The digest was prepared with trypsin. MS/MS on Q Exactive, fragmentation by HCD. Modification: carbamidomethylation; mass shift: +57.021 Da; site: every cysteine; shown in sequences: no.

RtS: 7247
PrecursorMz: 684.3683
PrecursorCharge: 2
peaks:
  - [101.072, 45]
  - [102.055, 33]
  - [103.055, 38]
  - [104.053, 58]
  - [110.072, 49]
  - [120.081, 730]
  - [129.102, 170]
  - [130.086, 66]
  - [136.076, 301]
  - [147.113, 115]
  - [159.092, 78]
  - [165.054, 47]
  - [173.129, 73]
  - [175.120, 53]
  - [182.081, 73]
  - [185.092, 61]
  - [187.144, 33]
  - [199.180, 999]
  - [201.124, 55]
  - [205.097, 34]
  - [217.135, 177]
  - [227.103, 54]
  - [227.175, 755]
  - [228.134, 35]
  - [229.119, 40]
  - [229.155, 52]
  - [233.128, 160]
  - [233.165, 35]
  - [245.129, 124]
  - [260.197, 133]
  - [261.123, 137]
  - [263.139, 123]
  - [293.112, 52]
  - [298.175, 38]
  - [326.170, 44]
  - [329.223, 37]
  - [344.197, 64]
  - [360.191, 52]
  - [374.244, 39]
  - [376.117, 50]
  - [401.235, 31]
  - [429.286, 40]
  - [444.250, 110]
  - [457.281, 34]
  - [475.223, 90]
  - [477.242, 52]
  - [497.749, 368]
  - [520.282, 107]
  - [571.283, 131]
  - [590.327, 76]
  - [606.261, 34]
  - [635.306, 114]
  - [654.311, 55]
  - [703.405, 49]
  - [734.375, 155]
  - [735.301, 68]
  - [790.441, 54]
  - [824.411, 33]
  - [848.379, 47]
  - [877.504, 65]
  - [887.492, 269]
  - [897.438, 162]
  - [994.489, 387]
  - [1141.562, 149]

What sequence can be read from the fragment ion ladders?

The precursor m/z of 684.3683 at charge 2+ translates to a neutral mass of 1366.722 Da.

Reading the y ions from the C-terminus, with water plus a proton (19.018) as the start:
y1 147.113: +128.095 = K
y2 260.197: +113.084 = L/I
y4 520.282: +260.085 = a mass that would fit E + M
y5 635.306: +115.024 = D
y6 734.375: +99.069 = V
y7 897.438: +163.063 = Y
y8 994.489: +97.051 = P
y9 1141.562: +147.073 = F
From the last y ion to the intact peptide (MH+): 226.17 = tentatively L/I + L/I

b series | from N-terminus | start H+ (1.007):
b2 227.175: +226.168 = tentatively L/I + L/I
b3 374.244: +147.069 = F

Reading, N- to C-terminus: <226.168>FPYVD<260.085>LK (unresolved stretches are given as masses). Leu and Ile weigh the same, so both are written L.

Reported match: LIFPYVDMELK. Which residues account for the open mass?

Gap 226.168 -> LI (226.168)
Gap 260.085 -> ME (260.083)
Peptide mass: 1366.721 Da (calculated).

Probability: 99%
Ions assigned:
102.055: E immonium
104.053: M immonium
120.081: F immonium
129.102: y1-H2O
130.086: y1-NH3
136.076: Y immonium
147.113: y1
199.180: a2
217.135: int. FP-CO
227.175: b2
233.128: int. PY-CO
245.129: int. FP
260.197: y2
261.123: int. PY
263.139: int. YV
360.191: int. PYV
374.244: b3
376.117: int. DME
497.749: y8^2
520.282: y4
571.283: y9^2
606.261: int. PYVDM
635.306: y5
734.375: y6
735.301: int. PYVDME
897.438: y7
994.489: y8
1141.562: y9